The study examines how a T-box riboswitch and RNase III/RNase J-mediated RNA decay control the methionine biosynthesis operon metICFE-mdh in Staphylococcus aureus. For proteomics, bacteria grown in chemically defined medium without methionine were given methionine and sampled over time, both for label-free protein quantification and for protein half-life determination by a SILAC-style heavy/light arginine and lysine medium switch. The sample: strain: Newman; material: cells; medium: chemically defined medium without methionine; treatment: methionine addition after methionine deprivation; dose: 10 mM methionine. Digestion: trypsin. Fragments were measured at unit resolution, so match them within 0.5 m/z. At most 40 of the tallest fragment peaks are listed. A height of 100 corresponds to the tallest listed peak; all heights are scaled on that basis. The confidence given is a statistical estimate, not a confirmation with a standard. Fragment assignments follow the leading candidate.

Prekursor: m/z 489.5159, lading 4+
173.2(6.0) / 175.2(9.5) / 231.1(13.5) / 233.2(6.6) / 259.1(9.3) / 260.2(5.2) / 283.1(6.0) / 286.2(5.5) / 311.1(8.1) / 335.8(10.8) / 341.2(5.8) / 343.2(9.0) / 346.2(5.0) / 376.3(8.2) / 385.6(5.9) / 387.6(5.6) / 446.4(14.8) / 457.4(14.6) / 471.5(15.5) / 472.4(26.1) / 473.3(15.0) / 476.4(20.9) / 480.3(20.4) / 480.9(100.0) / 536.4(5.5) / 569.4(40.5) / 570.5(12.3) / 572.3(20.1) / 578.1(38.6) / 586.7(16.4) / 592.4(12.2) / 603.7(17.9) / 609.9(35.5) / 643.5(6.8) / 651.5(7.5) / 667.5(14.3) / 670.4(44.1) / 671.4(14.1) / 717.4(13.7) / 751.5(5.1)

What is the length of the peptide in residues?
16 residues.

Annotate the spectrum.
mz,ion
335.8,y5++
341.2,y2
457.4,b4
472.4,b8++
536.4,b9++
569.4,y4
570.5,y4 isotope
572.3,y14+++
578.1,b10-H2O++
609.9,y15+++
643.5,b11++
670.4,y5
671.4,y5 isotope
751.5,b13++

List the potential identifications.
KISKEELDQTLTDLH(+57.02)K
Confidence: 0.85
Close rivals: none found

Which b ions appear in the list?
b4, b8, b9, b11 and b13.

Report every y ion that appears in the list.
y2, y4, y5, y14 and y15.

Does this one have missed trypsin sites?
2; cleavage was missed after K1 and K4.

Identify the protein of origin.
5-methyltetrahydropteroyltriglutamate--homocysteine methyltransferase (metE, A6QE38), residues 31 to 46.